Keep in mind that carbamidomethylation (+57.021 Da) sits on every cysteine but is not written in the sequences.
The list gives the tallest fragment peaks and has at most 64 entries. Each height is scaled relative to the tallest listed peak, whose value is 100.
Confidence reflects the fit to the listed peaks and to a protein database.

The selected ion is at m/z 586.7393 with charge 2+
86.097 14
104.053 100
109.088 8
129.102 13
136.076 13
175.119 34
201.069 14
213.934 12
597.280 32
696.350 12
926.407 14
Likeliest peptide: MDDDVYQMR 99%
Mods: none
Monoisotopic mass: 1171.4638 Da
Mass error: +0.2 ppm
Bond coverage: 4 of 8
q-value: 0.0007
Neutral mass: 1171.464 Da
Stretches of unproven order: M1-D2, Y6-M8
Peak labels: 104.053 -> immonium M, 136.076 -> immonium Y, 175.119 -> y1, 597.280 -> y4, 696.350 -> y5, 926.407 -> y7

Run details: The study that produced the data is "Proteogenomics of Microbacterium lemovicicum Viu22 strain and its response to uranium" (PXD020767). Species sampled: Microbacterium sp. LEw-1055. Conditions of this sample: strain: Viu22. Proteins were subjected to digestion with trypsin. The measurements were made on Q Exactive HF.